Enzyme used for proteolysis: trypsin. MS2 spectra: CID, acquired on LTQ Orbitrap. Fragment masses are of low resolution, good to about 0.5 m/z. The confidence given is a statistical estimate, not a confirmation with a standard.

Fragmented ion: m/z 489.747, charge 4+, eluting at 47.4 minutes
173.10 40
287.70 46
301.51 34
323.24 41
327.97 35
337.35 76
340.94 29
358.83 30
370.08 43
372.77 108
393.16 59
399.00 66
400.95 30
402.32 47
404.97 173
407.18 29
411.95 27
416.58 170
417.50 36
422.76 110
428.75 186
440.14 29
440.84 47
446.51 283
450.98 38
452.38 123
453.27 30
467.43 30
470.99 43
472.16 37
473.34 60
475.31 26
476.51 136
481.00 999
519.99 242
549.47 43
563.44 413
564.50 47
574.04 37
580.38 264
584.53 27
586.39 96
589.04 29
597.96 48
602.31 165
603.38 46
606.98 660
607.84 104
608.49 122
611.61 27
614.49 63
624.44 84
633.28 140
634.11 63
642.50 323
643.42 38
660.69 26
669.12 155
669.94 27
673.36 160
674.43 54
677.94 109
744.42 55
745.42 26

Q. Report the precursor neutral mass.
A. Using (m/z − 1.00728) × 4, the mass is 1954.959 Da.

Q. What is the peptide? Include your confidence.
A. SIKDSAAASSSEEHSKPKP
ID confidence: 99%

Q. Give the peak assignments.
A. 519.99 y9²⁺ | 563.44 y10²⁺ | 606.98 y11²⁺ | 404.97 y11³⁺ | 642.50 y12²⁺ | 428.75 y12³⁺ | 677.94 y13²⁺ | 602.31 b6 | 673.36 b7 | 372.77 b8²⁺ | 416.58 b9²⁺ | 633.28 y12-H2O²⁺ | 173.10 a2 | 452.38 y13³⁺ or y4-NH3 | 603.38 b6 M+1 | 674.43 b7 M+1